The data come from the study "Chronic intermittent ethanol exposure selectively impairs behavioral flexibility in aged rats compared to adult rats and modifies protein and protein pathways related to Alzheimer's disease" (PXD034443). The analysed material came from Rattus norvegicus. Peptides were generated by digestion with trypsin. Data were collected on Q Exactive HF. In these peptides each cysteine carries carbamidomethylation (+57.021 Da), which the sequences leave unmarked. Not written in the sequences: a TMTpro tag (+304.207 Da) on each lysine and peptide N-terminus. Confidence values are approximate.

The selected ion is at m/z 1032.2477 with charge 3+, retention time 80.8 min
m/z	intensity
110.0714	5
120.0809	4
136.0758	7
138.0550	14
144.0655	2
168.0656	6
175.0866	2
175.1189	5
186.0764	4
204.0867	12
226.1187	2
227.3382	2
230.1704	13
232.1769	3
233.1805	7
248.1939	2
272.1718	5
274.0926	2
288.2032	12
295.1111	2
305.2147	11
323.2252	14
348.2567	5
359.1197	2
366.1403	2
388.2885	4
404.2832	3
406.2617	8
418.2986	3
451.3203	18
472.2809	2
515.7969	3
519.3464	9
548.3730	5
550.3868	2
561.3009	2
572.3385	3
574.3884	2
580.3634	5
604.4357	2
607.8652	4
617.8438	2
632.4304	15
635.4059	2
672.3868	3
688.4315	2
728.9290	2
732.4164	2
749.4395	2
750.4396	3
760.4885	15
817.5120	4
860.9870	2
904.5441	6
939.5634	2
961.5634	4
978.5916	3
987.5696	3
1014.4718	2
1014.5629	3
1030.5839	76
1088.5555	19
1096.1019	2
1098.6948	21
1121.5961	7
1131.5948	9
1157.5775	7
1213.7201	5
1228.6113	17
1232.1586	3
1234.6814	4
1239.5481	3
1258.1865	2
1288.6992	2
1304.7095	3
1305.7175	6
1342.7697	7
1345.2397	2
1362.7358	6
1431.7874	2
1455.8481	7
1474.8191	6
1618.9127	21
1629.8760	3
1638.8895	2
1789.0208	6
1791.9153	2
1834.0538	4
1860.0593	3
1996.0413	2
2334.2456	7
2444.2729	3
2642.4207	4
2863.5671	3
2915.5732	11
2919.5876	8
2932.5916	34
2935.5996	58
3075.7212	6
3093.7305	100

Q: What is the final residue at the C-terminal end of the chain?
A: Lysine (K)

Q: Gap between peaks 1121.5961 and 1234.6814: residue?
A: Taking the difference yields 113.0853, in agreement with leucine or isoleucine (L/I), residue mass 113.0841.

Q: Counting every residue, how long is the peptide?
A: 20 residues.

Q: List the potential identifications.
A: TLLQGSGCLAGIYLEDSKEK
ID confidence: confident, 99%
Other candidates: nothing close

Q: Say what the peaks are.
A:
451.3203: y1
760.4885: b4
632.4304: b3
305.2147: tag ion
519.3464: b2
406.2617: b1
136.0758: immonium Y
1121.5961: b8
1305.7175: b10
1362.7358: b11
904.5441: b6
580.3634: y2
817.5120: b5
607.8652: y5(2+)
1234.6814: b9
961.5634: b7
1232.1586: y17(2+)
672.3868: y6(2+)
987.5696: y12(2+)
728.9290: y7(2+)
604.4357: a3
1096.1019: y14(2+)
1258.1865: b18(2+)
1996.0413: b16
1345.2397: y19(2+)
1638.8895: b13
1288.6992: y18(2+)

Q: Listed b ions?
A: b1, b2, b3, b4, b5, b6, b7, b8, b9, b10, b11, b13, b16 and b18.